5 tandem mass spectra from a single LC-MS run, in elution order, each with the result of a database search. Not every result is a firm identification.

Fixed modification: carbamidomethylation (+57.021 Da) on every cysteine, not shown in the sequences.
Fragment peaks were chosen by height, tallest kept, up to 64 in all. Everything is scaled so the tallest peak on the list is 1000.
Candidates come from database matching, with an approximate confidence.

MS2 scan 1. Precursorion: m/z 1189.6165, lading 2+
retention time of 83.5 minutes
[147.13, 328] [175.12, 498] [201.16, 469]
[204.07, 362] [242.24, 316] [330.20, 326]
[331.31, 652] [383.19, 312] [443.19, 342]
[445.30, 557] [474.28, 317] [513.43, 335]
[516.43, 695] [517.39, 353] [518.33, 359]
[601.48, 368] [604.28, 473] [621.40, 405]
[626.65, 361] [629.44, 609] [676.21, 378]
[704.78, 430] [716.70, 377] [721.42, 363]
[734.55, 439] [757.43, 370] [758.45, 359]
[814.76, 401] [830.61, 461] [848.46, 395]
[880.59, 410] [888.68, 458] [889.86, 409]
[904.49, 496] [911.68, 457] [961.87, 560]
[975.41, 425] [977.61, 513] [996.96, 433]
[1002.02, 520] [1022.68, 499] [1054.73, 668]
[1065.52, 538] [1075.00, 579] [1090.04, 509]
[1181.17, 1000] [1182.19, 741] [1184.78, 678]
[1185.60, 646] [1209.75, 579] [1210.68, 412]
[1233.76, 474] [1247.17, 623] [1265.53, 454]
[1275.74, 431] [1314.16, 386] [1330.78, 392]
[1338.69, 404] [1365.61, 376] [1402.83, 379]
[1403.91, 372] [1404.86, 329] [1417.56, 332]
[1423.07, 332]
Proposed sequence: SLEYQLLQQEQLM(+15.99)QLANGVR via the M+1 peak
Assignment confidence: firm
Share of listed intensity explained: 25%; Order not fixed by the main ion series: S1-L2, Y4-Q5, L7-Q8, Q9-L12, G18-V19
Labelled peaks:
[147.13, 328](unassigned) [175.12, 498](y1+) [201.16, 469](b2+)
[204.07, 362](unassigned) [242.24, 316](unassigned) [330.20, 326](b3+)
[331.31, 652](y3+) [383.19, 312](unassigned) [443.19, 342](unassigned)
[445.30, 557](y4+) [474.28, 317](unassigned) [513.43, 335](unassigned)
[516.43, 695](y5+) [517.39, 353](unassigned) [518.33, 359](unassigned)
[601.48, 368](unassigned) [604.28, 473](b5-NH3+) [621.40, 405](b5+)
[626.65, 361](unassigned) [629.44, 609](y6+) [676.21, 378](unassigned)
[704.78, 430](unassigned) [716.70, 377](unassigned) [721.42, 363](unassigned)
[734.55, 439](b6+) [757.43, 370](y7+) [758.45, 359](unassigned)
[814.76, 401](unassigned) [830.61, 461](unassigned) [848.46, 395](unassigned)
[880.59, 410](unassigned) [888.68, 458](unassigned) [889.86, 409](unassigned)
[904.49, 496](y8+) [911.68, 457](unassigned) [961.87, 560](unassigned)
[975.41, 425](b8+) [977.61, 513](unassigned) [996.96, 433](unassigned)
[1002.02, 520](unassigned) [1022.68, 499](unassigned) [1054.73, 668](unassigned)
[1065.52, 538](unassigned) [1075.00, 579](unassigned) [1090.04, 509](unassigned)
[1181.17, 1000](unassigned) [1182.19, 741](unassigned) [1184.78, 678](unassigned)
[1185.60, 646](unassigned) [1209.75, 579](unassigned) [1210.68, 412](unassigned)
[1233.76, 474](unassigned) [1247.17, 623](unassigned) [1265.53, 454](unassigned)
[1275.74, 431](unassigned) [1314.16, 386](unassigned) [1330.78, 392](unassigned)
[1338.69, 404](unassigned) [1365.61, 376](unassigned) [1402.83, 379](y12+)
[1403.91, 372](y12+ 13C) [1404.86, 329](unassigned) [1417.56, 332](unassigned)
[1423.07, 332](unassigned)

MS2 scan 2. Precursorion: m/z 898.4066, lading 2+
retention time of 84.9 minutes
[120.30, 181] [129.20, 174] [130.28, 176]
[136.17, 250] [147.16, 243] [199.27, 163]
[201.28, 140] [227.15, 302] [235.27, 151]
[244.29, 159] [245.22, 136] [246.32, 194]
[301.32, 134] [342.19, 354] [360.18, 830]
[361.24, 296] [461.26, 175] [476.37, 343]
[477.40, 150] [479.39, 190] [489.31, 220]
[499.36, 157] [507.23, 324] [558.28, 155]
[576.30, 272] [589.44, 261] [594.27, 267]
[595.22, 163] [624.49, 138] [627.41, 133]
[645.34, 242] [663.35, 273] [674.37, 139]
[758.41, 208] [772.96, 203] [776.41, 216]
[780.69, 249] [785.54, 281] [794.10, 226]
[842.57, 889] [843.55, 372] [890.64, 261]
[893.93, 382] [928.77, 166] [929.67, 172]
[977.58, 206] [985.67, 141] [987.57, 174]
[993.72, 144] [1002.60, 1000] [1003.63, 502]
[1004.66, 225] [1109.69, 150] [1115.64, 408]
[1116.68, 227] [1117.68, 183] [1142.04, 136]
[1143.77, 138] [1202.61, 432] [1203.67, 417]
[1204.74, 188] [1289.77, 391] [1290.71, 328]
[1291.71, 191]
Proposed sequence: (+42.01)-SDDFSSLCGPVIDDVK
Assignment confidence: tentative
Labelled peaks:
[120.30, 181](immonium F) [129.20, 174](y1-H2O+) [130.28, 176](unassigned)
[136.17, 250](unassigned) [147.16, 243](y1+) [199.27, 163](unassigned)
[201.28, 140](unassigned) [227.15, 302](b2-H2O+) [235.27, 151](unassigned)
[244.29, 159](unassigned) [245.22, 136](unassigned) [246.32, 194](y2+)
[301.32, 134](unassigned) [342.19, 354](b3-H2O+) [360.18, 830](b3+)
[361.24, 296](y3+) [461.26, 175](unassigned) [476.37, 343](y4+)
[477.40, 150](y4+ 13C) [479.39, 190](unassigned) [489.31, 220](b4-H2O+)
[499.36, 157](unassigned) [507.23, 324](b4+) [558.28, 155](y10++)
[576.30, 272](b5-H2O+) [589.44, 261](y5+) [594.27, 267](b5+)
[595.22, 163](unassigned) [624.49, 138](unassigned) [627.41, 133](unassigned)
[645.34, 242](y12++) [663.35, 273](b6-H2O+) [674.37, 139](unassigned)
[758.41, 208](unassigned) [772.96, 203](unassigned) [776.41, 216](b7-H2O+)
[780.69, 249](unassigned) [785.54, 281](y7+) [794.10, 226](unassigned)
[842.57, 889](y8+) [843.55, 372](y8+ 13C) [890.64, 261](unassigned)
[893.93, 382](unassigned) [928.77, 166](unassigned) [929.67, 172](unassigned)
[977.58, 206](unassigned) [985.67, 141](unassigned) [987.57, 174](unassigned)
[993.72, 144](unassigned) [1002.60, 1000](y9+) [1003.63, 502](y9+ 13C)
[1004.66, 225](unassigned) [1109.69, 150](unassigned) [1115.64, 408](y10+)
[1116.68, 227](y10+ 13C) [1117.68, 183](unassigned) [1142.04, 136](unassigned)
[1143.77, 138](unassigned) [1202.61, 432](y11+) [1203.67, 417](unassigned)
[1204.74, 188](unassigned) [1289.77, 391](y12+) [1290.71, 328](y12+ 13C)
[1291.71, 191](unassigned)

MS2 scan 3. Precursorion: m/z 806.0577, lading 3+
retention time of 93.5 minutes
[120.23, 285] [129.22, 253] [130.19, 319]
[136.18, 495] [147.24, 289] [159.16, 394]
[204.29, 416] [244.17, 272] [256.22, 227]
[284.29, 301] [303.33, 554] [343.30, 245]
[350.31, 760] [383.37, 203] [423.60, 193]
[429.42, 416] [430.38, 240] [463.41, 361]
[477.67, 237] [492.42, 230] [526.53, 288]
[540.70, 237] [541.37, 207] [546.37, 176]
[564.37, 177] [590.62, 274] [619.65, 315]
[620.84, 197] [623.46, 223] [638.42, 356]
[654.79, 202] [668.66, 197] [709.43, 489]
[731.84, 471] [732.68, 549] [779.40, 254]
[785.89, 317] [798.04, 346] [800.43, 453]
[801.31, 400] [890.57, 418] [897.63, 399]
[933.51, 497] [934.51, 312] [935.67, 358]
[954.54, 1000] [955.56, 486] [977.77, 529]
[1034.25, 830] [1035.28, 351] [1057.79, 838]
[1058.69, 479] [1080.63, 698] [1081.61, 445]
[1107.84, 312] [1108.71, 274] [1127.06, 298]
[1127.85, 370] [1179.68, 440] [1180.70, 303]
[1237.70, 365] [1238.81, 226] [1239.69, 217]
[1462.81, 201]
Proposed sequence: (+26.02)-HWITFNEPWVFSHAGYDVGK
Assignment confidence: tentative
Labelled peaks:
[120.23, 285](immonium F) [129.22, 253](y1-H2O+) [130.19, 319](unassigned)
[136.18, 495](immonium Y) [147.24, 289](y1+) [159.16, 394](immonium W)
[204.29, 416](y2+) [244.17, 272](unassigned) [256.22, 227](unassigned)
[284.29, 301](unassigned) [303.33, 554](y3+) [343.30, 245](unassigned)
[350.31, 760](b2+) [383.37, 203](unassigned) [423.60, 193](unassigned)
[429.42, 416](unassigned) [430.38, 240](unassigned) [463.41, 361](b3+)
[477.67, 237](unassigned) [492.42, 230](unassigned) [526.53, 288](b8++)
[540.70, 237](y10++) [541.37, 207](unassigned) [546.37, 176](b4-H2O+)
[564.37, 177](b4+) [590.62, 274](y11++) [619.65, 315](b9++)
[620.84, 197](unassigned) [623.46, 223](unassigned) [638.42, 356](y6+)
[654.79, 202](unassigned) [668.66, 197](unassigned) [709.43, 489](y7+)
[731.84, 471](y13++) [732.68, 549](unassigned) [779.40, 254](unassigned)
[785.89, 317](b12++) [798.04, 346](unassigned) [800.43, 453](p-H2O+++)
[801.31, 400](unassigned) [890.57, 418](unassigned) [897.63, 399](unassigned)
[933.51, 497](y9+) [934.51, 312](y9+ 13C) [935.67, 358](unassigned)
[954.54, 1000](b7+) [955.56, 486](b7+ 13C) [977.77, 529](y17++)
[1034.25, 830](y18++) [1035.28, 351](unassigned) [1057.79, 838](b17++)
[1058.69, 479](unassigned) [1080.63, 698](y10+) [1081.61, 445](y10+ 13C)
[1107.84, 312](unassigned) [1108.71, 274](unassigned) [1127.06, 298](unassigned)
[1127.85, 370](unassigned) [1179.68, 440](y11+) [1180.70, 303](y11+ 13C)
[1237.70, 365](b9+) [1238.81, 226](b9+ 13C) [1239.69, 217](unassigned)
[1462.81, 201](y13+)

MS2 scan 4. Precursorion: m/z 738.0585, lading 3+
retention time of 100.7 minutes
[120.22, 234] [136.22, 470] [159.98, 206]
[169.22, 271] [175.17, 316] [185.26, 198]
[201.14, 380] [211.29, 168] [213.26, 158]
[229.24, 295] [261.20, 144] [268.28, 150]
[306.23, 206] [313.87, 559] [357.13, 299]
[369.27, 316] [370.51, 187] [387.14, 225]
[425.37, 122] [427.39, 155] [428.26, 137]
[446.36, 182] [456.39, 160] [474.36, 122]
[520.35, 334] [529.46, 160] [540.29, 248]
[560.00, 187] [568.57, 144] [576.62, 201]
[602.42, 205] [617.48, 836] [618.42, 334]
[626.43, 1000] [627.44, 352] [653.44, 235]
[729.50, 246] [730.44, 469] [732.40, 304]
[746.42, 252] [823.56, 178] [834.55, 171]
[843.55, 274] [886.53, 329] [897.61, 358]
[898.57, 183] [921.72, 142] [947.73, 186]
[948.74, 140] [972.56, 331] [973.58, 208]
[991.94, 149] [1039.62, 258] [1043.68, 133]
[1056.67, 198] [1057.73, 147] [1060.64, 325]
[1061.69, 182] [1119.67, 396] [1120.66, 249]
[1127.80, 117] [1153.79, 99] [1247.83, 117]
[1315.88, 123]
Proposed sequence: (+26.02)-LADVDLSGNQLYGTIPPSLGR
Assignment confidence: fair
Labelled peaks:
[120.22, 234](unassigned) [136.22, 470](immonium Y) [159.98, 206](unassigned)
[169.22, 271](unassigned) [175.17, 316](y1+) [185.26, 198](unassigned)
[201.14, 380](unassigned) [211.29, 168](b2+) [213.26, 158](unassigned)
[229.24, 295](unassigned) [261.20, 144](unassigned) [268.28, 150](unassigned)
[306.23, 206](unassigned) [313.87, 559](y6++) [357.13, 299](unassigned)
[369.27, 316](unassigned) [370.51, 187](unassigned) [387.14, 225](unassigned)
[425.37, 122](b4+) [427.39, 155](unassigned) [428.26, 137](unassigned)
[446.36, 182](unassigned) [456.39, 160](b9++) [474.36, 122](unassigned)
[520.35, 334](b10++) [529.46, 160](y5+) [540.29, 248](b5+)
[560.00, 187](unassigned) [568.57, 144](unassigned) [576.62, 201](unassigned)
[602.42, 205](unassigned) [617.48, 836](unassigned) [618.42, 334](unassigned)
[626.43, 1000](y6+) [627.44, 352](y6+ 13C) [653.44, 235](b6+)
[729.50, 246](unassigned) [730.44, 469](unassigned) [732.40, 304](p-H2O+++)
[746.42, 252](unassigned) [823.56, 178](y8-NH3+) [834.55, 171](unassigned)
[843.55, 274](unassigned) [886.53, 329](unassigned) [897.61, 358](y9+)
[898.57, 183](y9+ 13C) [921.72, 142](unassigned) [947.73, 186](unassigned)
[948.74, 140](unassigned) [972.56, 331](unassigned) [973.58, 208](unassigned)
[991.94, 149](unassigned) [1039.62, 258](b10+) [1043.68, 133](unassigned)
[1056.67, 198](unassigned) [1057.73, 147](unassigned) [1060.64, 325](y10+)
[1061.69, 182](y10+ 13C) [1119.67, 396](unassigned) [1120.66, 249](unassigned)
[1127.80, 117](unassigned) [1153.79, 99](unassigned) [1247.83, 117](unassigned)
[1315.88, 123](unassigned)

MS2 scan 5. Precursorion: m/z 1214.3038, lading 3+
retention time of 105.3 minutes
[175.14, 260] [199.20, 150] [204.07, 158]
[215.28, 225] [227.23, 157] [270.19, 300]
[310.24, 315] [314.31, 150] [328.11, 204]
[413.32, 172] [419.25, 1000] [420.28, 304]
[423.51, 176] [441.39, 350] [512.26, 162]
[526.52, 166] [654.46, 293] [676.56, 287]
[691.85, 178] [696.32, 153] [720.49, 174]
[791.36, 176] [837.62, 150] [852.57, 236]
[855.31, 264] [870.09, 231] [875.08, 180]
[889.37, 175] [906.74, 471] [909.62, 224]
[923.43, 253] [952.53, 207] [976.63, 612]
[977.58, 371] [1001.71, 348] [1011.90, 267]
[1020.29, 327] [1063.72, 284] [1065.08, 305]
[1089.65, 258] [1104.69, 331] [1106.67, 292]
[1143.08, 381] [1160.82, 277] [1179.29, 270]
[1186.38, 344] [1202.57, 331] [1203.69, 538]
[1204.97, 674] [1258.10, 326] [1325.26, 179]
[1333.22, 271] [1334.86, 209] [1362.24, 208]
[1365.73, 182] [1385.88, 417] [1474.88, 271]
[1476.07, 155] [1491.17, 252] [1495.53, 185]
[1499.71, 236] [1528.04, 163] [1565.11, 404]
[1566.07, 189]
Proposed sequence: IEPTAPESQVLKPSDIILSFDGVNIANDGTVPFR via the M+1 peak
Assignment confidence: good
Share of listed intensity explained: 37%; Order not fixed by the main ion series: I1-T4, P6-P13, S14-L18, S19-F20, D21-V23, A26-D28, T30-V31, P32-F33
Labelled peaks:
[175.14, 260](y1+) [199.20, 150](unassigned) [204.07, 158](unassigned)
[215.28, 225](a2+) [227.23, 157](unassigned) [270.19, 300](unassigned)
[310.24, 315](y5++) [314.31, 150](unassigned) [328.11, 204](unassigned)
[413.32, 172](a4+ or b8++) [419.25, 1000](y3+) [420.28, 304](y3+ 13C)
[423.51, 176](unassigned) [441.39, 350](b4+) [512.26, 162](b5+)
[526.52, 166](unassigned) [654.46, 293](unassigned) [676.56, 287](y6+)
[691.85, 178](unassigned) [696.32, 153](b13++) [720.49, 174](b7-H2O+)
[791.36, 176](unassigned) [837.62, 150](unassigned) [852.57, 236](unassigned)
[855.31, 264](y16++) [870.09, 231](unassigned) [875.08, 180](unassigned)
[889.37, 175](unassigned) [906.74, 471](unassigned) [909.62, 224](unassigned)
[923.43, 253](unassigned) [952.53, 207](unassigned) [976.63, 612](y9+)
[977.58, 371](y9+ 13C) [1001.71, 348](unassigned) [1011.90, 267](unassigned)
[1020.29, 327](unassigned) [1063.72, 284](unassigned) [1065.08, 305](unassigned)
[1089.65, 258](y10+) [1104.69, 331](unassigned) [1106.67, 292](unassigned)
[1143.08, 381](unassigned) [1160.82, 277](b22-H2O++) [1179.29, 270](unassigned)
[1186.38, 344](unassigned) [1202.57, 331](unassigned) [1203.69, 538](y11+)
[1204.97, 674](unassigned) [1258.10, 326](unassigned) [1325.26, 179](unassigned)
[1333.22, 271](unassigned) [1334.86, 209](unassigned) [1362.24, 208](unassigned)
[1365.73, 182](unassigned) [1385.88, 417](unassigned) [1474.88, 271](y14+)
[1476.07, 155](y14+ 13C) [1491.17, 252](unassigned) [1495.53, 185](unassigned)
[1499.71, 236](unassigned) [1528.04, 163](unassigned) [1565.11, 404](y29++)
[1566.07, 189](unassigned)

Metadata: The sample was taken from Arabidopsis thaliana. Recorded for this sample: material: seedlings; time: 10 days old. Enzyme used for proteolysis: trypsin. Data were collected on Orbitrap Fusion. Expect fragment mass errors of up to 0.5 m/z.